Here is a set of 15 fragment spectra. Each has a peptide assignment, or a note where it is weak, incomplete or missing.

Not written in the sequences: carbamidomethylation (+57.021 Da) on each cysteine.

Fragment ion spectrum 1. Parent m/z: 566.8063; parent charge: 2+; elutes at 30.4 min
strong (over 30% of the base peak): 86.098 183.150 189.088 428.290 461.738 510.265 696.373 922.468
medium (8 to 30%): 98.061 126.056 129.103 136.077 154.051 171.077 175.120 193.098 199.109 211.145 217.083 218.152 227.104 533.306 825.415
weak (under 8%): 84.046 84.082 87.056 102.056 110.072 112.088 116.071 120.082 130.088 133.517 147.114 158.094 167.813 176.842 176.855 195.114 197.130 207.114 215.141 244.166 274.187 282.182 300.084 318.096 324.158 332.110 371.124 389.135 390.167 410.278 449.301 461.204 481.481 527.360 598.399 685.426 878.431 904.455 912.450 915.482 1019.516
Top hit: LPPEYASTVR
Estimated confidence: 99%
Chemical formula: C51H81N13O16 | Calculated monoisotopic mass: 1131.5924 Da
Peak labels: 175.120 [y1] | 274.187 [y2] | 533.306 [y5] | 696.373 [y6] | 825.415 [y7] | 922.468 [y8] | 461.738 [y8^2+] | 1019.516 [y9] | 510.265 [y9^2+] | 211.145 [b2] | 158.094 [y1-NH3] | 904.455 [y8-H2O] | 183.150 [a2] | 171.077 [internal ST-H2O] | 189.088 [internal ST] | 195.114 [internal PP] | 199.109 [internal PE-CO] | 227.104 [internal PE] | 324.158 [internal PPE] | 390.167 [internal PEY] | 461.204 [internal PEYA] | 84.046 [E-H2O immonium] | 86.098 [L/I immonium] | 102.056 [E immonium] | 112.088 [R-NH3 immonium] | 136.077 [Y immonium]

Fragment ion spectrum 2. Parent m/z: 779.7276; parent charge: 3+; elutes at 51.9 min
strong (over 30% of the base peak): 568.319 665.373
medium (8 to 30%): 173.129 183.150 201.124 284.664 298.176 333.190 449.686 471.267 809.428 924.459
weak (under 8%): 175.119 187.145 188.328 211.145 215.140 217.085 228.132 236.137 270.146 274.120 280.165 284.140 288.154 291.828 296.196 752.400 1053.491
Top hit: LSLSPISLAESWEDGSPPPQAR
Estimated confidence: 90%
Chemical formula: C103H161N27O35 | Calculated monoisotopic mass: 2336.1648 Da
Peak labels: 175.119 [y1] | 471.267 [y4] | 236.137 [y4^2+] | 568.319 [y5] | 284.664 [y5^2+] | 665.373 [y6] | 333.190 [y6^2+] | 752.400 [y7] | 809.428 [y8] | 924.459 [y9] | 1053.491 [y10] | 201.124 [b2] | 296.196 [b3-H2O] | 173.129 [a2] | 183.150 [internal PI-CO] | 211.145 [internal PI] | 270.146 [internal SLS-H2O] | 274.120 [internal SW] | 280.165 [internal LSP-H2O] | 288.154 [internal SLS] | 298.176 [internal LSP]

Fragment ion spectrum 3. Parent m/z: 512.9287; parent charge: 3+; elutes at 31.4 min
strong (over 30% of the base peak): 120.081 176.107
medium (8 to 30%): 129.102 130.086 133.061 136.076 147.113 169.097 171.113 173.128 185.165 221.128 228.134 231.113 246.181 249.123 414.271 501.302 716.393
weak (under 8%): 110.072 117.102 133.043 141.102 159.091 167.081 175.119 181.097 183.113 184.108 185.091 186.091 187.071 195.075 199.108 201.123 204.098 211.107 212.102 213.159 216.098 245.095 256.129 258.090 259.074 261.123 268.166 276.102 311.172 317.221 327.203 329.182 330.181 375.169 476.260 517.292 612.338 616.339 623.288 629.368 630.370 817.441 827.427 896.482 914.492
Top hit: FTVQM(ox)PTSQSPAVK
Estimated confidence: 99%
Chemical formula: C67H109N17O22S | Calculated monoisotopic mass: 1535.7654 Da
Peak labels: 147.113 [y1] | 246.181 [y2] | 317.221 [y3] | 414.271 [y4] | 501.302 [y5] | 629.368 [y6] | 716.393 [y7] | 817.441 [y8] | 914.492 [y9] | 249.123 [b2] | 623.288 [b5] | 129.102 [y1-H2O] | 130.086 [y1-NH3] | 612.338 [y6-NH3] | 896.482 [y9-H2O] | 231.113 [b2-H2O] | 330.181 [b3-H2O] | 221.128 [a2] | 141.102 [internal PA-CO] | 167.081 [internal SP-H2O] | 169.097 [internal PA] | 171.113 [internal AV] | 173.128 [internal TV-CO] | 181.097 [internal PT-H2O] | 183.113 [internal TV-H2O] | 185.091 [internal SP] | 199.108 [internal PT] | 201.123 [internal TV] | 216.098 [internal SQ] | 228.134 [internal VQ] | 245.095 [internal M(ox)P] | 256.129 [internal SPA] | 268.166 [internal PAV] | 276.102 [internal QM(ox)] | 311.172 [internal TVQ-H2O] | 329.182 [internal TVQ] | 375.169 [internal VQM(ox)] | 120.081 [F immonium]

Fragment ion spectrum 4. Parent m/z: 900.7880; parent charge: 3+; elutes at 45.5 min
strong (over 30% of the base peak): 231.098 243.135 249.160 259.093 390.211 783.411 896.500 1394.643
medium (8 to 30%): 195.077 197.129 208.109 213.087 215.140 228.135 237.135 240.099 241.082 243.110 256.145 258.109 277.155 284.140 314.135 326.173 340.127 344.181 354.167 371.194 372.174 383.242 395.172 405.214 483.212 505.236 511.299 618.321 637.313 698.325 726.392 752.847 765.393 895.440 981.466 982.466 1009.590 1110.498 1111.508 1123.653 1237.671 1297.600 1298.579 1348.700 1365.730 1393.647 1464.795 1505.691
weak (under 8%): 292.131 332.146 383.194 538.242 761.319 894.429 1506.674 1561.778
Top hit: EELEQYTTEIVQNNLLGSQGAHVK
Estimated confidence: 90%
Chemical formula: C116H186N32O42 | Calculated monoisotopic mass: 2699.3402 Da
Peak labels: 383.242 [y3] | 511.299 [y5] | 726.392 [y7] | 783.411 [y8] | 896.500 [y9] | 1009.590 [y10] | 1237.671 [y12] | 1365.730 [y13] | 1464.795 [y14] | 259.093 [b2] | 372.174 [b3] | 765.393 [y8-H2O] | 1348.700 [y13-NH3] | 241.082 [b2-H2O] | 354.167 [b3-H2O] | 483.212 [b4-H2O] | 231.098 [a2] | 344.181 [a3] | 314.135 [internal TTE-H2O] | 332.146 [internal TTE] | 371.194 [internal LEQ]

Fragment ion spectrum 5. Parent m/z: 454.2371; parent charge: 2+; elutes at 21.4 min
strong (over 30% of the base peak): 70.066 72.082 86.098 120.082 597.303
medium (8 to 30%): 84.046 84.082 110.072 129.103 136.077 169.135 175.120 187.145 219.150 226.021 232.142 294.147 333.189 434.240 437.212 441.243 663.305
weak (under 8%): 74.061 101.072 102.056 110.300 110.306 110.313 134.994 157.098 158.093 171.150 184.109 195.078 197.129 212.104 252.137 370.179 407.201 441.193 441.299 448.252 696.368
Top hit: NPVYTTGR
Estimated confidence: 99%
Chemical formula: C39H62N12O13 | Calculated monoisotopic mass: 906.4559 Da
Peak labels: 175.120 [y1] | 232.142 [y2] | 333.189 [y3] | 434.240 [y4] | 597.303 [y5] | 696.368 [y6] | 212.104 [b2] | 158.093 [y1-NH3] | 195.078 [b2-NH3] | 294.147 [b3-NH3] | 184.109 [a2] | 169.135 [internal PV-CO] | 197.129 [internal PV] | 70.066 [P immonium] | 72.082 [V immonium] | 74.061 [T immonium] | 136.077 [Y immonium]

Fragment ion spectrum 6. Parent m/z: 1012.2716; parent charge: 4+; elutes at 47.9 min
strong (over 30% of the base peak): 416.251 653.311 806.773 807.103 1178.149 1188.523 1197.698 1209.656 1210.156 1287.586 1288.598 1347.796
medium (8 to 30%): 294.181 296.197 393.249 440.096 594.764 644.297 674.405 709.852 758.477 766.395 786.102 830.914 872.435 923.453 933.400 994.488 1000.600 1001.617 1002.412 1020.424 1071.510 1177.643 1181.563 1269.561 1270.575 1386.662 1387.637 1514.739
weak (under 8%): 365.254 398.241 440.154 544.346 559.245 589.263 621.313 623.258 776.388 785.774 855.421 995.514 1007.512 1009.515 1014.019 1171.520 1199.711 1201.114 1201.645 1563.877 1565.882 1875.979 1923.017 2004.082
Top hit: AFGPSETNESPAVVLEPPVVSM(ox)EVSEPHILETLKPATK
Estimated confidence: 90%
Chemical formula: C180H289N43O60S | Calculated monoisotopic mass: 4045.0606 Da
Peak labels: 416.251 [y4] | 544.346 [y5] | 758.477 [y7] | 1000.600 [y9] | 1347.796 [y12] | 674.405 [y12^2+] | 1563.877 [y14] | 1209.656 [y22^2+] | 806.773 [y22^3+] | 589.263 [b6] | 933.400 [b9] | 1020.424 [b10] | 1188.523 [b12] | 1287.586 [b13] | 1386.662 [b14] | 398.241 [y4-H2O] | 1002.412 [b10-H2O] | 1269.561 [b13-H2O] | 1270.575 [b13-NH3] | 1514.739 [b29-H2O^2+] | 294.181 [internal PPV] | 296.197 [internal PVV] | 393.249 [internal PPVV] | 807.103 [y22^3+ isotope] | 1210.156 [y22^2+ isotope] | 1288.598 [b13 isotope]

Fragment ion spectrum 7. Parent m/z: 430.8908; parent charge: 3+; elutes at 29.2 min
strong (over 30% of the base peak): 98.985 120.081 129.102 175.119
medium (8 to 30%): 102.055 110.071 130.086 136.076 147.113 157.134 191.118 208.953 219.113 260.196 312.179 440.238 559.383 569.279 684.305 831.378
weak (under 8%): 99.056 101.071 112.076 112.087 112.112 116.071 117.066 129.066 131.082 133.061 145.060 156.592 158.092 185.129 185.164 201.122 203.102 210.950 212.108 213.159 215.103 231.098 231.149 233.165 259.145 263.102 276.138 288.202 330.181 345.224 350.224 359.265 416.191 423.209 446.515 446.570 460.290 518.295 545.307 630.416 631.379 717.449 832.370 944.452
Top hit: KFALFDEQHR
Estimated confidence: 99%
Chemical formula: C59H87N17O16 | Calculated monoisotopic mass: 1289.6517 Da
Peak labels: 175.119 [y1] | 312.179 [y2] | 156.592 [y2^2+] | 440.238 [y3] | 569.279 [y4] | 684.305 [y5] | 831.378 [y6] | 416.191 [y6^2+] | 944.452 [y7] | 460.290 [b4] | 158.092 [y1-NH3] | 423.209 [y3-NH3] | 212.108 [y3-NH3^2+] | 276.138 [y4-H2O^2+] | 259.145 [b2-NH3] | 330.181 [b3-NH3] | 157.134 [internal AL-CO] | 185.129 [internal AL] | 191.118 [internal FA-CO] | 219.113 [internal FA] | 263.102 [internal FD] | 101.071 [Q immonium] | 102.055 [E immonium] | 110.071 [H immonium] | 112.087 [R-NH3 immonium] | 120.081 [F immonium]

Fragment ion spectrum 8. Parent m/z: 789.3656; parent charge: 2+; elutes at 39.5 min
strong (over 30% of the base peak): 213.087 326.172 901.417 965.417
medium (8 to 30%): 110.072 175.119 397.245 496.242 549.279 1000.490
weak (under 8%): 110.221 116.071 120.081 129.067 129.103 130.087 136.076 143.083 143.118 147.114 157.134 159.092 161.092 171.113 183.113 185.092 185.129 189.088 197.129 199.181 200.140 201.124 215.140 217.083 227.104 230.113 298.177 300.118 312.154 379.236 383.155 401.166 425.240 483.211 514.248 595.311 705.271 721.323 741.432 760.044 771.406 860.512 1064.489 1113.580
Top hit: TSPDLVPM(ox)GDWTSR
Estimated confidence: 99%
Chemical formula: C67H104N18O24S | Calculated monoisotopic mass: 1576.7192 Da
Peak labels: 175.119 [y1] | 549.279 [y4] | 721.323 [y6] | 965.417 [y8] | 483.211 [y8^2+] | 1064.489 [y9] | 189.088 [b2] | 401.166 [b4] | 514.248 [b5] | 901.417 [y8-CH4SO] | 1000.490 [y9-CH4SO] | 383.155 [b4-H2O] | 496.242 [b5-H2O] | 595.311 [b6-H2O] | 161.092 [a2] | 300.118 [internal SPD] | 326.172 [internal PDL] | 425.240 [internal PDLV] | 159.092 [W immonium]

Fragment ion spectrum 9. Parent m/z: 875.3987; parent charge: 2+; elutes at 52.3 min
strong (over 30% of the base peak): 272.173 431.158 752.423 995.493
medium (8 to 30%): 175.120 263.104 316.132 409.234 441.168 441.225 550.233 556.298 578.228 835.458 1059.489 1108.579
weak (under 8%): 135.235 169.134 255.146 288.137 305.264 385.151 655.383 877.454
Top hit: (pyro)-QGFDFLCM(ox)PVFHPR
Estimated confidence: 99%
Chemical formula: C81H112N20O20S2 | Calculated monoisotopic mass: 1748.7803 Da
Peak labels: 175.120 [y1] | 272.173 [y2] | 409.234 [y3] | 556.298 [y4] | 752.423 [y6] | 1059.489 [y8] | 316.132 [b3] | 431.158 [b4] | 578.228 [b5] | 255.146 [y2-NH3] | 835.458 [y7-CH4SO] | 995.493 [y8-CH4SO] | 1108.579 [y9-CH4SO] | 288.137 [a3] | 550.233 [a5] | 263.104 [internal FD]

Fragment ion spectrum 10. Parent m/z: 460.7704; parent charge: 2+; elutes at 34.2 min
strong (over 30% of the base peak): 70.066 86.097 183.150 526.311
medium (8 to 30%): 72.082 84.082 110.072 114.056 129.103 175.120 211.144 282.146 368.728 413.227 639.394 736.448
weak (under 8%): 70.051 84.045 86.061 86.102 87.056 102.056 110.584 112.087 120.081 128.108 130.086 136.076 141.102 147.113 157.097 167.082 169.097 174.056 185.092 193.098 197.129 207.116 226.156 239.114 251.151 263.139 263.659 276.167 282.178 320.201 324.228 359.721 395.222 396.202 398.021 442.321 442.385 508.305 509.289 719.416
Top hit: (ac)-AAPLLHTR
Estimated confidence: 99%
Chemical formula: C41H69N13O11 | Calculated monoisotopic mass: 919.5240 Da
Peak labels: 175.120 [y1] | 276.167 [y2] | 413.227 [y3] | 526.311 [y4] | 263.659 [y4^2+] | 639.394 [y5] | 320.201 [y5^2+] | 736.448 [y6] | 368.728 [y6^2+] | 114.056 [b1] | 185.092 [b2] | 282.146 [b3] | 396.202 [y3-NH3] | 509.289 [y4-NH3] | 719.416 [y6-NH3] | 359.721 [y6-H2O^2+] | 167.082 [b2-H2O] | 86.061 [a1] | 157.097 [a2] | 141.102 [internal AP-CO] | 169.097 [internal AP] | 183.150 [internal PL-CO] | 211.144 [internal PL] | 239.114 [internal HT] | 251.151 [internal LH] | 324.228 [internal PLL] | 70.066 [P immonium] | 86.097 [L/I immonium] | 110.072 [H immonium] | 112.087 [R-NH3 immonium]

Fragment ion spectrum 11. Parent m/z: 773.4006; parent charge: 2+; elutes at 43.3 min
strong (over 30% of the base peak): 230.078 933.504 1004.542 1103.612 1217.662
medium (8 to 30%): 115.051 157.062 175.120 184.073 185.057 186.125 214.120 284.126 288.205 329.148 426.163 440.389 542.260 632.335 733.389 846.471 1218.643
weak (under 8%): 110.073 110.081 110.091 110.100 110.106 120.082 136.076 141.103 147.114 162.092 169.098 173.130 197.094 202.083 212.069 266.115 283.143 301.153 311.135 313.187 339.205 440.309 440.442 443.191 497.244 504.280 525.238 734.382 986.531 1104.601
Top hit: DNVTVRQGESATLR
Estimated confidence: 60%
Peak labels: 175.120 [y1] | 288.205 [y2] | 733.389 [y7] | 1217.662 [y11] | 230.078 [b2] | 329.148 [b3] | 212.069 [b2-H2O] | 311.135 [b3-H2O] | 202.083 [a2] | 301.153 [a3]

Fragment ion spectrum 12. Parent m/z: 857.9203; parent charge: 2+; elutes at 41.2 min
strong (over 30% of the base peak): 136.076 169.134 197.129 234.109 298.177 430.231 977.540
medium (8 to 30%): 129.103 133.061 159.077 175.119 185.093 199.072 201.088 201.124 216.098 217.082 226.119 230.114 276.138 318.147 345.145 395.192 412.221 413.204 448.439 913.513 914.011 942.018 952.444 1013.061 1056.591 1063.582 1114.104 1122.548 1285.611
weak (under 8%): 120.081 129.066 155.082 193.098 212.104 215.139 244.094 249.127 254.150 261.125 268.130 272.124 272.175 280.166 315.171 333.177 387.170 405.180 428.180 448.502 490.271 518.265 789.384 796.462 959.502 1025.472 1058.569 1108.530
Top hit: no confident match

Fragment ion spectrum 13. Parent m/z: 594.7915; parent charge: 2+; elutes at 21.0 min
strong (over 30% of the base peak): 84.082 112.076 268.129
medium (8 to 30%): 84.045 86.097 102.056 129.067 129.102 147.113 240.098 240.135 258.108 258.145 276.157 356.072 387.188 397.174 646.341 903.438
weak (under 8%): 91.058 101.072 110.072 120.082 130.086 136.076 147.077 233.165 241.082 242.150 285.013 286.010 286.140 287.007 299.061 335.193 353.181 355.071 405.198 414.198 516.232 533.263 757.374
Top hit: unassigned

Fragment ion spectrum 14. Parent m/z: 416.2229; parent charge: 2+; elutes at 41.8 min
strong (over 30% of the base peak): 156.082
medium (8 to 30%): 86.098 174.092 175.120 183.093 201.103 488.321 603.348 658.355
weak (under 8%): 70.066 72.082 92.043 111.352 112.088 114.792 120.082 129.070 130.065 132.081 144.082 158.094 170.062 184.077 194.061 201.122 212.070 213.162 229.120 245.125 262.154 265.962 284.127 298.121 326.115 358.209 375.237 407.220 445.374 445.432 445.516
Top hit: MDPIISR
Estimated confidence: 75%
Peak labels: 175.120 [y1] | 262.154 [y2] | 375.237 [y3] | 488.321 [y4] | 158.094 [y1-NH3] | 245.125 [y2-NH3] | 358.209 [y3-NH3] | 326.115 [b3-H2O] | 407.220 [parent-H2O^2+] | 70.066 [P immonium] | 86.098 [L/I immonium] | 112.088 [R-NH3 immonium]

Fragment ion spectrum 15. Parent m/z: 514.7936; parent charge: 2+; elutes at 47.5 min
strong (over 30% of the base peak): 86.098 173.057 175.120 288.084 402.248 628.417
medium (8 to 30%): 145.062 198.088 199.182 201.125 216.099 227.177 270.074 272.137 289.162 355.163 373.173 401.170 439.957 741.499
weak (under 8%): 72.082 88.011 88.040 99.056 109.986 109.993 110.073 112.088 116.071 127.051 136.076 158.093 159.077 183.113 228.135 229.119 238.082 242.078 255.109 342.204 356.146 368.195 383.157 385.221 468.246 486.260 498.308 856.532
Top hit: unknown

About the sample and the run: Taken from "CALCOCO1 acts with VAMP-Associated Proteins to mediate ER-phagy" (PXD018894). Taxonomy: Homo sapiens. Digestion of the proteins employed trypsin. Fragmentation: HCD; instrument: Q Exactive.